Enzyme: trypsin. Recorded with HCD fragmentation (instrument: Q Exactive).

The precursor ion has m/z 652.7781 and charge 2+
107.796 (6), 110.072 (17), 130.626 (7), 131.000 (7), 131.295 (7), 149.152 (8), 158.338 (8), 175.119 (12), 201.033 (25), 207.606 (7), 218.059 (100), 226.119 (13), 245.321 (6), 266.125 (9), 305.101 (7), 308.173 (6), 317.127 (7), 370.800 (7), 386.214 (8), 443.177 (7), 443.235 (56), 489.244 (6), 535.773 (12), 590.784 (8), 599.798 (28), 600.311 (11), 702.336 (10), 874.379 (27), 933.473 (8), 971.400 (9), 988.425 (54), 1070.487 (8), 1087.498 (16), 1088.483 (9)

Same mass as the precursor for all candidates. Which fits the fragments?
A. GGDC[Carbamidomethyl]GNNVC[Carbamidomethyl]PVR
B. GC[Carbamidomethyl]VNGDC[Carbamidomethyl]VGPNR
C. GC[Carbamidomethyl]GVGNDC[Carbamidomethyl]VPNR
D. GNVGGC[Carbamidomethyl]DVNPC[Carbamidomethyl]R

B = GC[Carbamidomethyl]VNGDC[Carbamidomethyl]VGPNR.

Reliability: firm
Explained peaks: 175.119 (y1); 386.214 (y3); 443.235 (y4); 702.336 (y6); 874.379 (y8); 988.425 (y9); 1087.498 (y10); 218.059 (b2); 317.127 (b3); 971.400 (y9-NH3)